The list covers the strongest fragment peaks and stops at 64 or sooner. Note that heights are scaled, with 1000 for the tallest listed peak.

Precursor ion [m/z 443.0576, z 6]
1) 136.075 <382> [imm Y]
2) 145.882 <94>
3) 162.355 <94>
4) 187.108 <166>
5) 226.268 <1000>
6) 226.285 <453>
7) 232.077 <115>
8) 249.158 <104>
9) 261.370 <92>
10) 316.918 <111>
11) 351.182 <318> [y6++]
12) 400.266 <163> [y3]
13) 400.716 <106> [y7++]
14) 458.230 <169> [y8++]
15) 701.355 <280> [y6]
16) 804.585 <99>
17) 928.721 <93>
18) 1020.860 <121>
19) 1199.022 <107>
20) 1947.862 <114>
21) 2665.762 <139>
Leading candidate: IDKHPNADSLYLEEIDVGEDKPR (confidence 60%)
Precursor neutral mass: 2652.302 Da

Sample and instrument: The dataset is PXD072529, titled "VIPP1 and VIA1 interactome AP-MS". The study's record names Synechocystis sp. PCC 6803 and Chlamydomonas reinhardtii. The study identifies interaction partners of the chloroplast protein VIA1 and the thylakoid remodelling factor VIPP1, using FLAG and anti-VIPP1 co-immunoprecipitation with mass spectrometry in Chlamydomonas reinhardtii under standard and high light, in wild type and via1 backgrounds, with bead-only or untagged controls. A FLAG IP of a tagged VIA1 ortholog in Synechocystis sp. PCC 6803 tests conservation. Digestion protease: trypsin. Dissociation method: HCD.